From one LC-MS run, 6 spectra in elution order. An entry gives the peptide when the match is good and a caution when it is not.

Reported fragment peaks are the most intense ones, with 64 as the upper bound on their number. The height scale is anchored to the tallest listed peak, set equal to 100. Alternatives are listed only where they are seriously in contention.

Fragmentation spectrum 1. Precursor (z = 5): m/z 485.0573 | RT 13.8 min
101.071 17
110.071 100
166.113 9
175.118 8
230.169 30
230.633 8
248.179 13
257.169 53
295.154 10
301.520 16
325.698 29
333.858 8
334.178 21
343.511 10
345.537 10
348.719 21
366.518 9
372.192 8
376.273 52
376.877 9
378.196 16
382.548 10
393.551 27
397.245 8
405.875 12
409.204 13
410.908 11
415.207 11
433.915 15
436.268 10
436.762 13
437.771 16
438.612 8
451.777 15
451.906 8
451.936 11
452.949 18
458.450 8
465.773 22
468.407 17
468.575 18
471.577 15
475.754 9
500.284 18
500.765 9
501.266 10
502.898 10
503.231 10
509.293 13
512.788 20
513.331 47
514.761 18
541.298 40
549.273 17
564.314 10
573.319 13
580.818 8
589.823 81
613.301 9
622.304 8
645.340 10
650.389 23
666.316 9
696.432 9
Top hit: (tmt)-RLS(ph)QPHSQPGSSTVHHK(tmt) [secure]
Mass error: +0.9 ppm | Intensity explained: 61% | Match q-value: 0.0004 | From protein: E1A-binding protein p400 isoform X1 (ep400, A0A8M3AVF1) | Measured neutral mass: 2420.250 Da
Explained peaks:
101.071 17 imm(Q)
110.071 100 imm(H)
166.113 9 unassigned
175.118 8 unassigned
230.169 30 whole tag
230.633 8 unassigned
248.179 13 unassigned
257.169 53 y2++
295.154 10 unassigned
301.520 16 unassigned
325.698 29 y3++
333.858 8 unassigned
334.178 21 unassigned
343.511 10 b6+++
345.537 10 unassigned
348.719 21 b4-H3PO4++
366.518 9 unassigned
372.192 8 unassigned
376.273 52 y1
376.877 9 unassigned
378.196 16 unassigned
382.548 10 unassigned
393.551 27 y9+++
397.245 8 b5-H3PO4++
405.875 12 unassigned
409.204 13 unassigned
410.908 11 unassigned
415.207 11 b8+++
433.915 15 unassigned
436.268 10 unassigned
436.762 13 unassigned
437.771 16 unassigned
438.612 8 unassigned
451.777 15 unassigned
451.906 8 unassigned
451.936 11 unassigned
452.949 18 unassigned
458.450 8 unassigned
465.773 22 b6-H3PO4++
468.407 17 unassigned
468.575 18 unassigned
471.577 15 unassigned
475.754 9 unassigned
500.284 18 unassigned
500.765 9 unassigned
501.266 10 unassigned
502.898 10 unassigned
503.231 10 unassigned
509.293 13 b7-H3PO4++
512.788 20 y7++
513.331 47 y2
514.761 18 b6++
541.298 40 y8++
549.273 17 b7-H2O++
564.314 10 unassigned
573.319 13 b8-H3PO4++
580.818 8 y9-H2O++
589.823 81 y9++
613.301 9 b8-H2O++
622.304 8 b8++
645.340 10 y10-NH3++
650.389 23 y3
666.316 9 unassigned
696.432 9 b4-H3PO4

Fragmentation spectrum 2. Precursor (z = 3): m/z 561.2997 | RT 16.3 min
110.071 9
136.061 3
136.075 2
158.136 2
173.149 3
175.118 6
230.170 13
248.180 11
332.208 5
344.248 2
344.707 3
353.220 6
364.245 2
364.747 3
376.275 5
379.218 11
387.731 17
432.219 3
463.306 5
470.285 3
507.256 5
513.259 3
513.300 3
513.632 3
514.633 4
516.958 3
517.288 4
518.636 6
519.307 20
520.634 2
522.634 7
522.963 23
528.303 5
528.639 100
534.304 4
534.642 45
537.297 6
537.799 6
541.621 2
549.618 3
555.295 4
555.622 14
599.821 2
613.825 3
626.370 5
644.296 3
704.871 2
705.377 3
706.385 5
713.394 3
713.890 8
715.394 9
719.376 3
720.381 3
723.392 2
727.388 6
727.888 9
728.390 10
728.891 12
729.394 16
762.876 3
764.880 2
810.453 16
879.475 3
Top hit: (tmt)-RYRS(ph)PSYSK(tmt) [secure]
Mass error: +1.1 ppm | Intensity explained: 39% | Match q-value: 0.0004 | From protein: Serine and arginine rich splicing factor 7a isoform X1 (srsf7a, Q6P0K2) | Measured neutral mass: 1680.877 Da
Explained peaks:
110.071 9 unassigned
136.061 3 unassigned
136.075 2 imm(Y)
158.136 2 unassigned
173.149 3 unassigned
175.118 6 unassigned
230.170 13 whole tag
248.180 11 unassigned
332.208 5 unassigned
344.248 2 unassigned
344.707 3 b3-NH3++
353.220 6 b3++
364.245 2 unassigned
364.747 3 unassigned
376.275 5 y1
379.218 11 unassigned
387.731 17 b4-H3PO4++
432.219 3 unassigned
463.306 5 y2
470.285 3 unassigned
507.256 5 unassigned
513.259 3 unassigned
513.300 3 unassigned
513.632 3 unassigned
514.633 4 unassigned
516.958 3 unassigned
517.288 4 unassigned
518.636 6 unassigned
519.307 20 unassigned
520.634 2 unassigned
522.634 7 unassigned
522.963 23 unassigned
528.303 5 unassigned
528.639 100 precursor-H3PO4+++
534.304 4 unassigned
534.642 45 unassigned
537.297 6 unassigned
537.799 6 unassigned
541.621 2 unassigned
549.618 3 unassigned
555.295 4 precursor-H2O+++
555.622 14 precursor-NH3+++
599.821 2 y8-H3PO4++
613.825 3 unassigned
626.370 5 y3
644.296 3 unassigned
704.871 2 unassigned
705.377 3 unassigned
706.385 5 unassigned
713.394 3 y4
713.890 8 unassigned
715.394 9 unassigned
719.376 3 unassigned
720.381 3 unassigned
723.392 2 unassigned
727.388 6 unassigned
727.888 9 unassigned
728.390 10 unassigned
728.891 12 unassigned
729.394 16 unassigned
762.876 3 unassigned
764.880 2 unassigned
810.453 16 y5
879.475 3 y6-H3PO4

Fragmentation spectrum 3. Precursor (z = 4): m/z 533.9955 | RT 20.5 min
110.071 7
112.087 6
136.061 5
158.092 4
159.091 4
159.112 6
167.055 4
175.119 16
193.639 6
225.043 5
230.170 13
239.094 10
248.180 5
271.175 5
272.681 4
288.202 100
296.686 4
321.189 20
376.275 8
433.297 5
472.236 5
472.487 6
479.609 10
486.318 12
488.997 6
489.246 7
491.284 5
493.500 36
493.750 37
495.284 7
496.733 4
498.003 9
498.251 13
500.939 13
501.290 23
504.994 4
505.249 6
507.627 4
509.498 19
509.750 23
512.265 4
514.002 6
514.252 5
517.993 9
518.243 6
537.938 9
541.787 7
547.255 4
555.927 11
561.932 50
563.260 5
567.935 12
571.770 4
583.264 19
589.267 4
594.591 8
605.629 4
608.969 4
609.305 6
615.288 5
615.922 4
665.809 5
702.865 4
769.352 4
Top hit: (tmt)-RWS(ph)TSGGRPEM(ox)C(cam)DLR [favoured]
Measured neutral mass: 2131.953 Da
Explained peaks:
110.071 7 unassigned
112.087 6 imm(R-NH3)
136.061 5 unassigned
158.092 4 y1-NH3
159.091 4 imm(W)
159.112 6 unassigned
167.055 4 unassigned
175.119 16 y1
193.639 6 b1++
225.043 5 unassigned
230.170 13 whole tag
239.094 10 unassigned
248.180 5 unassigned
271.175 5 y2-NH3
272.681 4 unassigned
288.202 100 y2
296.686 4 unassigned
321.189 20 b3-H3PO4++
376.275 8 unassigned
433.297 5 unassigned
472.236 5 unassigned
472.487 6 unassigned
479.609 10 unassigned
486.318 12 unassigned
488.997 6 unassigned
489.246 7 unassigned
491.284 5 unassigned
493.500 36 unassigned
493.750 37 unassigned
495.284 7 unassigned
496.733 4 unassigned
498.003 9 unassigned
498.251 13 unassigned
500.939 13 unassigned
501.290 23 unassigned
504.994 4 unassigned
505.249 6 unassigned
507.627 4 unassigned
509.498 19 precursor-H3PO4++++
509.750 23 precursor-H3PO4++++ isotope
512.265 4 unassigned
514.002 6 unassigned
514.252 5 unassigned
517.993 9 precursor-CH4SO++++
518.243 6 precursor-CH4SO++++ isotope
537.938 9 unassigned
541.787 7 unassigned
547.255 4 unassigned
555.927 11 unassigned
561.932 50 unassigned
563.260 5 y4
567.935 12 unassigned
571.770 4 unassigned
583.264 19 unassigned
589.267 4 unassigned
594.591 8 unassigned
605.629 4 unassigned
608.969 4 unassigned
609.305 6 unassigned
615.288 5 unassigned
615.922 4 b13+++
665.809 5 unassigned
702.865 4 unassigned
769.352 4 unassigned

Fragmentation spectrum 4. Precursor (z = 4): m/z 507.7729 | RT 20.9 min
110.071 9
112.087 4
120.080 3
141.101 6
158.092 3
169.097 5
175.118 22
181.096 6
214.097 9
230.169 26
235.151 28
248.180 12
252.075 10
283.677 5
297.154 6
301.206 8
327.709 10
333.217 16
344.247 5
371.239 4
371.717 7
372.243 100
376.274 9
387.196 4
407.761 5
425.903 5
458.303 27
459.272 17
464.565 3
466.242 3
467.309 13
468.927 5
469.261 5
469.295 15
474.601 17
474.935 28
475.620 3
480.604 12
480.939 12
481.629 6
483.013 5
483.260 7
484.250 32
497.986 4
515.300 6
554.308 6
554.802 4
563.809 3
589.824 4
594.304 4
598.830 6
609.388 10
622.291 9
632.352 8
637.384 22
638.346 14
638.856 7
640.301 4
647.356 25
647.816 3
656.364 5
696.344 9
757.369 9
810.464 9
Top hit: (tmt)-AAPPAPAQK(tmt)SS(ph)PPDR [probable]; alternatively (tmt)-AAPPAPAQK(tmt)S(ph)SPPDR [outside chance]
The site of the modification is ambiguous.
Mass error: +0.9 ppm | Intensity explained: 44% | From protein: Ribosome-binding protein 1a (rrbp1a, B8A4D7) | Measured neutral mass: 2027.062 Da
Explained peaks (first sequence):
110.071 9 unassigned
112.087 4 imm(R-NH3)
120.080 3 unassigned
141.101 6 unassigned
158.092 3 y1-NH3
169.097 5 unassigned
175.118 22 y1
181.096 6 unassigned
214.097 9 unassigned
230.169 26 whole tag
235.151 28 unassigned
248.180 12 unassigned
252.075 10 unassigned
283.677 5 unassigned
297.154 6 internal PAQ
301.206 8 b1
327.709 10 unassigned
333.217 16 unassigned
344.247 5 a2
371.239 4 unassigned
371.717 7 unassigned
372.243 100 b2
376.274 9 unassigned
387.196 4 y3
407.761 5 unassigned
425.903 5 unassigned
458.303 27 unassigned
459.272 17 unassigned
464.565 3 y10+++
466.242 3 y4-H2O
467.309 13 unassigned
468.927 5 unassigned
469.261 5 unassigned
469.295 15 b3
474.601 17 unassigned
474.935 28 unassigned
475.620 3 unassigned
480.604 12 unassigned
480.939 12 unassigned
481.629 6 unassigned
483.013 5 unassigned
483.260 7 unassigned
484.250 32 y4
497.986 4 unassigned
515.300 6 unassigned
554.308 6 unassigned
554.802 4 unassigned
563.809 3 unassigned
589.824 4 unassigned
594.304 4 unassigned
598.830 6 y9-H3PO4++
609.388 10 a5
622.291 9 unassigned
632.352 8 unassigned
637.384 22 b5
638.346 14 unassigned
638.856 7 unassigned
640.301 4 y6-H3PO4
647.356 25 y10-H3PO4++
647.816 3 y9++
656.364 5 unassigned
696.344 9 y10++
757.369 9 unassigned
810.464 9 unassigned

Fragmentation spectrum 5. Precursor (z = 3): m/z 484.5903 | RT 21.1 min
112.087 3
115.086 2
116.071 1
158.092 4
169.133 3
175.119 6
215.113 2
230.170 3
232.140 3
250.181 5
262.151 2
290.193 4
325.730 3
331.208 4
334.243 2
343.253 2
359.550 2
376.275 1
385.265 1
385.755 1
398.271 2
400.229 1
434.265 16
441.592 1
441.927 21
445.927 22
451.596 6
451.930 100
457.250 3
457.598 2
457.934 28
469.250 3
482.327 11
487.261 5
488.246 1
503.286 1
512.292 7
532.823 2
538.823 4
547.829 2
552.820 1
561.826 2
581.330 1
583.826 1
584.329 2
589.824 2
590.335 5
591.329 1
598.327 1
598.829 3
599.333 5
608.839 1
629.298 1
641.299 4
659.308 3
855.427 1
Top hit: (tmt)-LRPVGDSS(ph)VGR [probable]; alternatively (tmt)-LRPVGDS(ph)SVGR [outside chance]
The site of the modification is ambiguous.
Mass error: -0.4 ppm | Intensity explained: 57% | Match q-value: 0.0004 | From protein: WAS/WASL-interacting protein family, member 2a (wipf2a, F1R8X0) | Measured neutral mass: 1450.749 Da
Explained peaks (first sequence):
112.087 3 imm(R-NH3)
115.086 2 unassigned
116.071 1 unassigned
158.092 4 y1-NH3
169.133 3 unassigned
175.119 6 y1
215.113 2 y2-NH3
230.170 3 whole tag
232.140 3 y2
250.181 5 b2++
262.151 2 unassigned
290.193 4 b3-NH3++
325.730 3 unassigned
331.208 4 y3
334.243 2 unassigned
343.253 2 b1
359.550 2 unassigned
376.275 1 unassigned
385.265 1 unassigned
385.755 1 unassigned
398.271 2 unassigned
400.229 1 y4-H3PO4
434.265 16 b6++
441.592 1 unassigned
441.927 21 unassigned
445.927 22 unassigned
451.596 6 unassigned
451.930 100 precursor-H3PO4+++
457.250 3 unassigned
457.598 2 unassigned
457.934 28 unassigned
469.250 3 unassigned
482.327 11 b2-NH3
487.261 5 y5-H3PO4
488.246 1 unassigned
503.286 1 unassigned
512.292 7 b8-H3PO4++
532.823 2 unassigned
538.823 4 unassigned
547.829 2 unassigned
552.820 1 unassigned
561.826 2 b9-H3PO4++
581.330 1 unassigned
583.826 1 unassigned
584.329 2 unassigned
589.824 2 unassigned
590.335 5 b10-H3PO4++
591.329 1 unassigned
598.327 1 unassigned
598.829 3 unassigned
599.333 5 unassigned
608.839 1 unassigned
629.298 1 unassigned
641.299 4 unassigned
659.308 3 y7-H3PO4
855.427 1 y9-H3PO4

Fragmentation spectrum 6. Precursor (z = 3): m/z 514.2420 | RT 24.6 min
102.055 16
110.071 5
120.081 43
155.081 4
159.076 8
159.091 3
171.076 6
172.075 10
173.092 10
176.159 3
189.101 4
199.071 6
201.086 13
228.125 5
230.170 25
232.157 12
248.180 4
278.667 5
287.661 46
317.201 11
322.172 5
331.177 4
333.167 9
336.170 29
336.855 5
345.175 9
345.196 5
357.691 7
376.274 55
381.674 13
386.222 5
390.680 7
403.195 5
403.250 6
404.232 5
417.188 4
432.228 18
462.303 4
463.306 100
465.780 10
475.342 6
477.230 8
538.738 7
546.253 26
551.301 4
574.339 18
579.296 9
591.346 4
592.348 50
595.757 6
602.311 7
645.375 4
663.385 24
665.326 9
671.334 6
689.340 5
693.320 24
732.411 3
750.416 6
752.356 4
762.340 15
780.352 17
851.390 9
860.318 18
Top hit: (tmt)-SC(cam)S(ph)FSAESK(tmt) [secure]
Mass error: -0.3 ppm | Intensity explained: 60% | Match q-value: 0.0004 | From protein: DENN domain-containing protein 4C isoform X1 (dennd4c, A0A8M2BE44) | Measured neutral mass: 1539.704 Da
Explained peaks:
102.055 16 imm(E)
110.071 5 unassigned
120.081 43 imm(F)
155.081 4 unassigned
159.076 8 internal SA
159.091 3 unassigned
171.076 6 unassigned
172.075 10 unassigned
173.092 10 internal AE-CO
176.159 3 unassigned
189.101 4 unassigned
199.071 6 unassigned
201.086 13 internal AE
228.125 5 unassigned
230.170 25 whole tag
232.157 12 y2++
248.180 4 unassigned
278.667 5 unassigned
287.661 46 unassigned
317.201 11 b1
322.172 5 unassigned
331.177 4 unassigned
333.167 9 unassigned
336.170 29 unassigned
336.855 5 unassigned
345.175 9 unassigned
345.196 5 unassigned
357.691 7 unassigned
376.274 55 y1
381.674 13 unassigned
386.222 5 unassigned
390.680 7 unassigned
403.195 5 unassigned
403.250 6 unassigned
404.232 5 unassigned
417.188 4 unassigned
432.228 18 unassigned
462.303 4 unassigned
463.306 100 y2
465.780 10 unassigned
475.342 6 unassigned
477.230 8 b2
538.738 7 unassigned
546.253 26 b3-H3PO4
551.301 4 unassigned
574.339 18 y3-H2O
579.296 9 unassigned
591.346 4 unassigned
592.348 50 y3
595.757 6 unassigned
602.311 7 unassigned
645.375 4 y4-H2O
663.385 24 y4
665.326 9 unassigned
671.334 6 unassigned
689.340 5 unassigned
693.320 24 b4-H3PO4
732.411 3 y5-H2O
750.416 6 y5
752.356 4 unassigned
762.340 15 unassigned
780.352 17 b5-H3PO4
851.390 9 b6-H3PO4
860.318 18 b5-H2O

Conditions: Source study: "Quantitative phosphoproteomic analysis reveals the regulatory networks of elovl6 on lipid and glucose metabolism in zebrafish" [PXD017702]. The origin of the sample is Danio rerio. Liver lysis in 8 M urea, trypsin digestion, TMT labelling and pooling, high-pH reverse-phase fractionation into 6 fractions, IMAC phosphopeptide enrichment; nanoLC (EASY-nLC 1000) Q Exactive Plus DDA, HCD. Sample details: material: liver; extract: IMAC phosphopeptide enrichment; tmt mix: wild type and elovl6 knockout livers. The sample was digested using trypsin. Which instrument and fragmentation? Q Exactive Plus and HCD.